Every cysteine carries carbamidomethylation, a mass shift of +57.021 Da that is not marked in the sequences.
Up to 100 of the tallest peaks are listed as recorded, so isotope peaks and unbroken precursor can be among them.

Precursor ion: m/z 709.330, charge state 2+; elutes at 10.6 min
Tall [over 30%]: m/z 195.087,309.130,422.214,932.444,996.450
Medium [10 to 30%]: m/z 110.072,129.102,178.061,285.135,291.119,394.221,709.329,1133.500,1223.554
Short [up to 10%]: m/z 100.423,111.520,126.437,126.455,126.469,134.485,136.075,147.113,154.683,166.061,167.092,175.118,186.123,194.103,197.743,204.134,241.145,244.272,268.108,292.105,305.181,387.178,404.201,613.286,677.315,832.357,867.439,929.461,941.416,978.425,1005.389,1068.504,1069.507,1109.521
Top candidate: GHNIPCTSM(ox)VTGK
Probability: 0.99
Molecular formula: C57H96N18O20S2 | Calculated monoisotopic mass: 1416.6490 Da | Backbone bonds with an ion: 6 of 12 | Protein match: Pyrimidine-specific carbamoyl phosphate synthase-aspartate carbamoyl transferase (SMACR_00930, A0A8S8ZWV7) | Precursor neutral mass: 1416.645 Da
Interpreted peaks: 110.072 (imm(H)); 129.102 (y1-H2O); 147.113 (y1); 167.092 (a2); 186.123 (y2-H2O); 195.087 (b2); 204.134 (y2); 291.119 (b3-H2O); 292.105 (b3-NH3); 305.181 (y3); 309.130 (b3); 394.221 (a4); 404.201 (b4-H2O); 422.214 (b4); 709.329 (precursor^2); 932.444 (y9-CH4SO); 996.450 (y9); 1109.521 (y10)

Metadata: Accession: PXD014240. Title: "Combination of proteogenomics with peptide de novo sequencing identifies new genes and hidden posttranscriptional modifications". The biological source of the sample is Sordaria macrospora. Recorded for this sample: strain: R19027 (wild type); genotype: wild type; genome: PRJNA391581; material: mycelium; time: 7 days; medium: BMM liquid medium; method: trypsin digestion, pH 8. Proteolytic enzyme: trypsin.